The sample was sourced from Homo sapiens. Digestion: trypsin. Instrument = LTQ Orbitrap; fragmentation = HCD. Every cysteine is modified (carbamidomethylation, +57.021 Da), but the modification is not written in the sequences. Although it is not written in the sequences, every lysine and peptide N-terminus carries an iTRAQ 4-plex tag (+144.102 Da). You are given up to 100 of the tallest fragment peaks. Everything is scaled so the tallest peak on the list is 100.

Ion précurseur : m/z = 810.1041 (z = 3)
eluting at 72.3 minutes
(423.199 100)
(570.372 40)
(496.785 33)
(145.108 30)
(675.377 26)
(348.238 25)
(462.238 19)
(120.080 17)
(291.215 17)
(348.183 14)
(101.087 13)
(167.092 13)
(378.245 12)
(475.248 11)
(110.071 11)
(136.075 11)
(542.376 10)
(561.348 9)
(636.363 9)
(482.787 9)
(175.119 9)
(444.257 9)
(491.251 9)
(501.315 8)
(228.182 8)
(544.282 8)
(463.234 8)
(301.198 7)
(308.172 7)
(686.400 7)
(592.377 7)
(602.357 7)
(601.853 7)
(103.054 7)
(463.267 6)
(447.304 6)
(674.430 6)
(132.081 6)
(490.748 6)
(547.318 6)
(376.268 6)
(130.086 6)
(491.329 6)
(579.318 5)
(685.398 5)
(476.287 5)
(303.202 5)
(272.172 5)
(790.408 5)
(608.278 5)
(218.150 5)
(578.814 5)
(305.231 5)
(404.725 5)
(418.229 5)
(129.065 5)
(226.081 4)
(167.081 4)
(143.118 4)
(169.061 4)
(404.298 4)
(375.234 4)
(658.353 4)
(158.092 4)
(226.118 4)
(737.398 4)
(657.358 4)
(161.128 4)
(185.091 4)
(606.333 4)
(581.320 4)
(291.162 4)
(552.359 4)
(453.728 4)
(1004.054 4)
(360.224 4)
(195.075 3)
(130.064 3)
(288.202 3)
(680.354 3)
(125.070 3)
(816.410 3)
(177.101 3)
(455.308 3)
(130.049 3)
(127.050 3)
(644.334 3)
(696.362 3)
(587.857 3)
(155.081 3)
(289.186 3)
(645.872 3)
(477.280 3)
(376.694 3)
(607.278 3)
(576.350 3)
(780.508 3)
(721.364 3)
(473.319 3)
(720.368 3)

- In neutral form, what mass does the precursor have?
  2427.290 Da, the result of (m/z minus 1.00728) times 3.

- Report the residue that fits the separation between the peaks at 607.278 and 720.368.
  The spacing comes out at 113.090. That corresponds to leucine or isoleucine (L/I), residue mass 113.084.

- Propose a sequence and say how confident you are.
  1) YDPSLKPLSVSYDQATSLR: almost certain

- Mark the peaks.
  {"imm. Y": 136.075, "whole tag": 145.108, "y1-17": 158.092, "y1": 175.119, "y2": 288.202, "b1": 308.172, "y3": 375.234, "b2": 423.199, "int(SLK-18)": 455.308, "int(SLK)": 473.319, "y4": 476.287, "b6^2": 496.785, "y5": 547.318, "int(PSLK)": 570.372, "b8^2": 601.853, "b8^2 13C": 602.357, "b4": 607.278, "b9-18^2": 636.363, "y6-17": 658.353, "y6": 675.377, "b5": 720.368, "int(PSLKPL)": 780.508, "y7": 790.408}